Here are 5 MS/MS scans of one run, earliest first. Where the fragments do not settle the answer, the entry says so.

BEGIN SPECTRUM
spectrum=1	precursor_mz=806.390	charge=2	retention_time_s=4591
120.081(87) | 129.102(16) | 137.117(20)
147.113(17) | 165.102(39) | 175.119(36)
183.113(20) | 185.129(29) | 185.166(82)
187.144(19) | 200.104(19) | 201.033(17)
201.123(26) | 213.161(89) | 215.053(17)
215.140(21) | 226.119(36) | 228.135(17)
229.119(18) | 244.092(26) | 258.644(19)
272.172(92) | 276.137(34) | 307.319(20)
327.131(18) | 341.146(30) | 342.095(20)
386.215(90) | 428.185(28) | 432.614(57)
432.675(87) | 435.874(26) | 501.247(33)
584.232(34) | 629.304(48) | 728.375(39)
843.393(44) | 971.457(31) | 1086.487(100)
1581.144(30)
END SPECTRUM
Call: VLSPQDQDVQDNPR at M+1
Assignment confidence: 0.85
Lower-ranked matches: none
Marked peaks: y1 175.119, int(LS-H2O) 183.113, a2 185.166, int(LS) 201.123, b2 213.161, int(PQ) 226.119, int(VQ) 228.135, int(QD) 244.092, y2 272.172, int(DNP) 327.131, int(PQD) 341.146, y3 386.215, y4 501.247, int(PQDQD) 584.232, y5 629.304, y6 728.375, y7 843.393, y8 971.457, y9 1086.487

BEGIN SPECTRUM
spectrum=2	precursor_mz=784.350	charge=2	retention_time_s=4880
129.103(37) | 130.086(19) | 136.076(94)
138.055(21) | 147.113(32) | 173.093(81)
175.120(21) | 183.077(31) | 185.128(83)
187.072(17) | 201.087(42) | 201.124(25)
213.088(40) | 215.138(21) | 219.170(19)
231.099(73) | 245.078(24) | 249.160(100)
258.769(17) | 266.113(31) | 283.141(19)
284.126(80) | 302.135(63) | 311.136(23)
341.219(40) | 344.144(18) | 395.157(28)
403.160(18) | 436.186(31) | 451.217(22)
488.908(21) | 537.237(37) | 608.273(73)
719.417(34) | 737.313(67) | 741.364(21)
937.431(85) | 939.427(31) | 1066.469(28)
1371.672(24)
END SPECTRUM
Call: EATEAQSLEATC(+57.02)EK at M+1
Assignment confidence: 0.65
Lower-ranked matches: EATEAQ(+0.98)SLEATC(+57.02)EK 0.20
A deamidated peptide is hard to tell from a heavier isotope of the unmodified one.
Marked peaks for the leading candidate: y1-H2O 129.103, y1-NH3 130.086, y1 147.113, a2 173.093, b2-H2O 183.077, b2 201.087, int(SL) 201.124, int(TE-H2O) 213.088, int(TE) 231.099, b3-H2O 284.126, b3 302.135, y3 436.186, y4 537.237, y5 608.273, y6 737.313, y8 937.431

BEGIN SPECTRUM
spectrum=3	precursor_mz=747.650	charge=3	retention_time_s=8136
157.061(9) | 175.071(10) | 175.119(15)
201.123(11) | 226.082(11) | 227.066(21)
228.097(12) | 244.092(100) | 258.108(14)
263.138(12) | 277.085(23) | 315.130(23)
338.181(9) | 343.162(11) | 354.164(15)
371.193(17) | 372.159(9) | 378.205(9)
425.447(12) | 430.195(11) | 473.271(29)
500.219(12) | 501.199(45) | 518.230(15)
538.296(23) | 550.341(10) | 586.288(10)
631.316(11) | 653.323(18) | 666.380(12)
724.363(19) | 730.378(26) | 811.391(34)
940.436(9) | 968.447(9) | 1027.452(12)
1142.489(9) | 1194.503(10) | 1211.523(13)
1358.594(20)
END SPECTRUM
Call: SSASVSDSSGFSDSESADSLYR
Assignment confidence: 0.90
Lower-ranked matches: none
Marked peaks: b2-H2O 157.061, b2 175.071, y1 175.119, b3-H2O 228.097, b4-H2O 315.130, y2 338.181, y4 538.296, y5 653.323, y6 724.363, y7 811.391, y8 940.436, y10 1142.489, y11-H2O 1211.523, y12-H2O 1358.594

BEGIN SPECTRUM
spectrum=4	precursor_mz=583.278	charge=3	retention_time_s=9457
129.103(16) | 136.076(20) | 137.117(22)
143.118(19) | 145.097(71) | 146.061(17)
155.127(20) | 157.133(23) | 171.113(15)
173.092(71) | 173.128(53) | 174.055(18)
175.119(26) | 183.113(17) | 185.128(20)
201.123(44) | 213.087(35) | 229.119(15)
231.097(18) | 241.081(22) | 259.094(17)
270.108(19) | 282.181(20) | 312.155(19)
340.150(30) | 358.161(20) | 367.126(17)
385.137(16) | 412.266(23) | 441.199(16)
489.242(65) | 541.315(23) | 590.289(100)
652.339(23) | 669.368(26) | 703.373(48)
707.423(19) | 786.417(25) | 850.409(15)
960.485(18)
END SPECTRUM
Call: TAVDGPDLEM(+15.99)LTGQER
Assignment confidence: 0.90
Lower-ranked matches: none
Marked peaks: a2 145.097, b2 173.092, y1 175.119, int(DGP) 270.108, int(DLE-H2O) 340.150, int(DLE) 358.161, int(DGPD) 385.137, y4 489.242, y5 590.289, y6 703.373, y7 850.409

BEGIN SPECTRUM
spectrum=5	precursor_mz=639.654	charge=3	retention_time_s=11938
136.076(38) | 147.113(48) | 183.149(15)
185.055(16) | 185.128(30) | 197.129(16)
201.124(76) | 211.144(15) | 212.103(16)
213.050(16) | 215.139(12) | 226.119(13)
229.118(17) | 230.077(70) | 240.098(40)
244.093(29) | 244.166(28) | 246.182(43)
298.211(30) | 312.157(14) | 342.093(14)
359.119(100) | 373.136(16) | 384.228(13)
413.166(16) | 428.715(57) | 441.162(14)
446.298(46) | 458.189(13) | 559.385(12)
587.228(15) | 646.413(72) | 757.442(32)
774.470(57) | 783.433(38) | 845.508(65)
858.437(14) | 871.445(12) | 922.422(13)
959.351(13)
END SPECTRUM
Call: DNEVEQEDLAQSLSLVK
Assignment confidence: 0.99
Lower-ranked matches: none
Marked peaks: y1 147.113, int(LA) 185.128, int(SL) 201.124, b2-NH3 213.050, y4-NH3++ 215.139, int(EV) 229.118, b2 230.077, int(NE) 244.093, y2 246.182, b3-NH3 342.093, b3 359.119, int(QED) 373.136, b4-NH3 441.162, y4 446.298, b4 458.189, y5 559.385, b5 587.228, y6 646.413, y7-NH3 757.442, y7 774.470, y8 845.508, b8 959.351

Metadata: This sample is of Homo sapiens origin. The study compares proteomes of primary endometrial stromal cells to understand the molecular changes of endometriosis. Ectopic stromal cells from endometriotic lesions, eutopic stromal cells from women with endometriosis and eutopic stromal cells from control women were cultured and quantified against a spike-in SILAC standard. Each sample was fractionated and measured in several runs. The sample: material: eutopic endometrial stromal cells; clinical group: control (no endometriosis); method: SILAC spike-in standard, Q Exactive LC-MS/MS. The protease used was trypsin. Fragmentation used: HCD.